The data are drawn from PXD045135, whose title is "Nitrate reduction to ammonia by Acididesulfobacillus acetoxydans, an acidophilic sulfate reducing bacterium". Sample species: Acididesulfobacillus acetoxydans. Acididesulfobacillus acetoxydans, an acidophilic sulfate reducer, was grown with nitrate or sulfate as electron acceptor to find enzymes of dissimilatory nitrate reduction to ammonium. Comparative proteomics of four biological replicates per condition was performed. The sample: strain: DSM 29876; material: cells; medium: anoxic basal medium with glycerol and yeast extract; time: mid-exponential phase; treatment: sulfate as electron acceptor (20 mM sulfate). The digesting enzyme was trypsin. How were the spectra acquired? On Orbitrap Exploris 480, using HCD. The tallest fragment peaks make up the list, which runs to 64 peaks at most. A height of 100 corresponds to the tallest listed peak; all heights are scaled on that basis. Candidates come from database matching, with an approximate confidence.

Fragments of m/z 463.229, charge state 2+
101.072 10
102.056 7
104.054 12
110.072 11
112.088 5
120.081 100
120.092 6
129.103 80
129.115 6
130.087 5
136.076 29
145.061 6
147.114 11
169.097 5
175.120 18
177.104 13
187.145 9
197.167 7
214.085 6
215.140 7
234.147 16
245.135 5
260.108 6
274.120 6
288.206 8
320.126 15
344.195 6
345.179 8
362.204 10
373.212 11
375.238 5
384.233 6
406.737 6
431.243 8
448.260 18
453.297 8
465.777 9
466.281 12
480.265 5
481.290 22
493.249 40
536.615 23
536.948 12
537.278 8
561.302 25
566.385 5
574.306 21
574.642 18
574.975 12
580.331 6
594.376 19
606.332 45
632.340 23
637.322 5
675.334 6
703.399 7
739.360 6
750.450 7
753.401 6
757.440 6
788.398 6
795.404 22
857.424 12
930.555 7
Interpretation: DGFLMQSK
Est. probability: 0.99
Close rivals: n/a
Modified residues: none
Theoretical neutral mass: 924.4375 Da
Explained intensity: 42%
Cleavages seen: 6 of 7
Species: Acididesulfobacillus acetoxydans
Neutral mass: 924.443 Da
Assignments: 101.072 [immonium Q], 104.054 [immonium M], 120.081 [immonium F], 129.103 [y1-H2O], 130.087 [y1-NH3], 145.061 [a2], 147.114 [y1], 234.147 [y2], 320.126 [b3], 344.195 [y3-H2O], 345.179 [y3-NH3], 362.204 [y3], 493.249 [y4], 606.332 [y5], 753.401 [y6]
Another precursor seems to contribute: RPNLIYAGESIR [z=3] - 175.120 [y1], 288.206 [y2], 375.238 [y3], 481.290 [b4], 561.302 [y5], 594.376 [b5], 632.340 [y6], 757.440 [b6], 795.404 [y7]